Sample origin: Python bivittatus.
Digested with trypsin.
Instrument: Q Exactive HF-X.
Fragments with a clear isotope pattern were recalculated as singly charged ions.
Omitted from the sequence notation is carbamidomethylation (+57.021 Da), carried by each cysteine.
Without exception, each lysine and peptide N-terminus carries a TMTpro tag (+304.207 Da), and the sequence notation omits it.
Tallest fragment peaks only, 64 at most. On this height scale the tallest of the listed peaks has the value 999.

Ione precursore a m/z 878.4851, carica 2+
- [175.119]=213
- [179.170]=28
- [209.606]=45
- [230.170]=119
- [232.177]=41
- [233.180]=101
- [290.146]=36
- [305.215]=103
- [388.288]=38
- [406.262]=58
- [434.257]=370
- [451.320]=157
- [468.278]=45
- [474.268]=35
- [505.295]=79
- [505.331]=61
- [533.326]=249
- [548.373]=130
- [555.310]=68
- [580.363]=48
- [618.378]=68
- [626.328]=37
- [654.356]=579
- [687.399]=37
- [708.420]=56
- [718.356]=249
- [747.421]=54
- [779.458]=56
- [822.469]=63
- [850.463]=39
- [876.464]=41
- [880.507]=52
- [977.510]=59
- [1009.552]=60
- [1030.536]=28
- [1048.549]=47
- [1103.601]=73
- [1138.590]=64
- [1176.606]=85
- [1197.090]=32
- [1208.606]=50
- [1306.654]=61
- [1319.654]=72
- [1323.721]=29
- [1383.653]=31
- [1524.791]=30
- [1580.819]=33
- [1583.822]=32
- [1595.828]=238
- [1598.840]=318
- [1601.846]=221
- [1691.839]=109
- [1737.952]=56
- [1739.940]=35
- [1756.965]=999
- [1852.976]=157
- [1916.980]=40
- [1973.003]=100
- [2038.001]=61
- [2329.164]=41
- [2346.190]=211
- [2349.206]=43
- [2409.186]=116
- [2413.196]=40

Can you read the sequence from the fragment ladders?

The precursor m/z of 878.4851 at charge 2+ translates to a neutral mass of 1754.956 Da.

y ladder, read from the C-terminal end, beginning with water plus a proton (19.018):
y1 451.320: +432.302 = K(+304.21)
y2 580.363: +129.043 = E
y3 708.420: +128.057 = Q
y4 779.458: +71.038 = A
y5 880.507: +101.049 = T
y6 1009.552: +129.045 = E
y7 1138.590: +129.038 = E
Last y ion to whole peptide (MH+): 617.37 = residues not identified by this step

With a proton (1.007) as the starting point, the b ladder from the N-terminus reads:
b1 434.257: +433.250 = E with the terminal +304.21
b2 505.295: +71.038 = A
b3 618.378: +113.083 = L/I
b4 747.421: +129.043 = E
b5 876.464: +129.043 = E
b6 977.510: +101.046 = T
b7 1048.549: +71.039 = A
b8 1176.606: +128.057 = Q
From the last b ion to the whole peptide (MH+ - H2O): 561.35 = tentatively E + K(+304.21), order unknown

EALEETAQEK, calculated mass 1754.955 Da, is the peptide that was matched. The ladders do not distinguish L from I.

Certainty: firm
Assignments:
cleaved tag 305.215
a1 406.262
b1 434.257
y1 451.320
b2 505.295
y2 580.363
b3 618.378
y3 708.420
b4 747.421
y4 779.458
b5 876.464
y5 880.507
b6 977.510
y6 1009.552
b7-H2O 1030.536
b7 1048.549
y7 1138.590
b8 1176.606